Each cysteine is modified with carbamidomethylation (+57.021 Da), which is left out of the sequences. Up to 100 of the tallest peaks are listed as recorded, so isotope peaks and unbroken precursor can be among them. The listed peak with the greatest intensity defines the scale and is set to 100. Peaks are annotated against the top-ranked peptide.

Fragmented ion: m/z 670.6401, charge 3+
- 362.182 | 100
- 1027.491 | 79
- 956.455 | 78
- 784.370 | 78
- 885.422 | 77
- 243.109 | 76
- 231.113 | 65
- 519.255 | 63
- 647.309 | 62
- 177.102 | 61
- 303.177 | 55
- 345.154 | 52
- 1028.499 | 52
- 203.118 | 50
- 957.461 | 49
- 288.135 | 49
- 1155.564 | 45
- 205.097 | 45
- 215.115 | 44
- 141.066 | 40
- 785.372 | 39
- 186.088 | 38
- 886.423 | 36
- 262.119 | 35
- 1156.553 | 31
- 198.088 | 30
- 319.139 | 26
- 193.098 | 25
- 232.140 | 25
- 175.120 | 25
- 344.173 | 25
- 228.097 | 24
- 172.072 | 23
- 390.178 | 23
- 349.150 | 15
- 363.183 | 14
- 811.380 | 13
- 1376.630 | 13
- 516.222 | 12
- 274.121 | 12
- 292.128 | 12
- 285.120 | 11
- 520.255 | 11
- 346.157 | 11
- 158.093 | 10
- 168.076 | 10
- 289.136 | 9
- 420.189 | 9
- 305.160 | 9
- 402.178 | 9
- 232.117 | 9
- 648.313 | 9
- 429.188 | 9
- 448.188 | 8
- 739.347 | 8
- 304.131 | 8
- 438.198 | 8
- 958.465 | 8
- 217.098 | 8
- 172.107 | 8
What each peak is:
* 175.120 = y1+ +R
* 232.140 = y2+ +G
* 303.177 = y3+ +A
* 519.255 = y5+ +SE
* 647.309 = y6+ +Q
* 784.370 = y7+ +H
* 885.422 = y8+ +T
* 956.455 = y9+ +A
* 1027.491 = y10+ +A
* 1155.564 = y11+ +Q
* 186.088 = b3+ +GAG
* 243.109 = b4+ +G
* 390.178 = b5+ +F
* 215.115 = y2-NH3+
* 168.076 = b3-H2O+
* 429.188 = b6-H2O+
* 516.222 = b7-H2O+
* 158.093 = a3+
* 362.182 = a5+
* 177.102 = internal-GF-CO
* 205.097 = internal-GF
* 262.119 = internal-GGF
* 292.128 = internal-YQ
* 319.139 = internal-GGFG
* 349.150 = internal-GYQ
* 420.189 = internal-GYQA
* 363.183 = a5+ M+1
* 520.255 = y5+ M+1
* 648.313 = y6+ M+1
* 785.372 = y7+ M+1
* 886.423 = y8+ M+1
* 957.461 = y9+ M+1
* 958.465 = y9+ M+2
* 1028.499 = y10+ M+1
Candidates: {"GAGGFGSTGYQAATHQSEAGR": "99%"}
Modifications: none; Elemental formula: C83H124N28O31; Backbone bonds with an ion: 13 of 20

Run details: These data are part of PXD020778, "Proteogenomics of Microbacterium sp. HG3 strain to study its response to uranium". Source species: Microbacterium sp. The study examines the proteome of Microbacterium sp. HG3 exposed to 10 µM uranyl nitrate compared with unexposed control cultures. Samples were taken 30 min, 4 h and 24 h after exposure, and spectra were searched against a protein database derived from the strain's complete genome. The sample: strain: HG3. Proteins were digested with trypsin. Run on Q Exactive HF.